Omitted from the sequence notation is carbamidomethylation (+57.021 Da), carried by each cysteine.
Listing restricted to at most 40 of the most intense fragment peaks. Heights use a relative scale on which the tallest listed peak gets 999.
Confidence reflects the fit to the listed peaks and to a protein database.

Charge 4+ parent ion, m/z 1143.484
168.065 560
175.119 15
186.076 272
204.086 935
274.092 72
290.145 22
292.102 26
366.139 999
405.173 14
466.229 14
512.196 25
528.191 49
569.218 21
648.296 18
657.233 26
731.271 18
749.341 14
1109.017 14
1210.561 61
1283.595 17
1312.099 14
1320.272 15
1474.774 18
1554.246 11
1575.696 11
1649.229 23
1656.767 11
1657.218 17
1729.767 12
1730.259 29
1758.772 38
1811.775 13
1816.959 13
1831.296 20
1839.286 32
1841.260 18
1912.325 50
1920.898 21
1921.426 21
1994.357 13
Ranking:
  SLGSGGSVSQLFSNFTGSVDDR, glycosylated (about 2353 Da of glycan, composition uncertain), taking the precursor as the M+1 isotope peak (90%)
Peaks accounted for:
168.065 560 HexNAc-2H2O
175.119 15 y1
186.076 272 HexNAc-H2O
204.086 935 HexNAc
274.092 72 ?
290.145 22 y2
292.102 26 ?
366.139 999 HexHexNAc
405.173 14 y3
466.229 14 ?
512.196 25 ?
528.191 49 Hex2HexNAc
569.218 21 ?
648.296 18 y6
657.233 26 ?
731.271 18 ?
749.341 14 y7
1109.017 14 Y0(2+)
1210.561 61 Y1(2+)
1283.595 17 ?
1312.099 14 Y2(2+)
1320.272 15 ?
1474.774 18 ?
1554.246 11 ?
1575.696 11 ?
1649.229 23 ?
1656.767 11 ?
1657.218 17 ?
1729.767 12 ?
1730.259 29 ?
1758.772 38 ?
1811.775 13 ?
1816.959 13 ?
1831.296 20 ?
1839.286 32 ?
1841.260 18 ?
1912.325 50 ?
1920.898 21 ?
1921.426 21 ?
1994.357 13 ?

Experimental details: Digestion protease: trypsin. Fragmentation | HCD.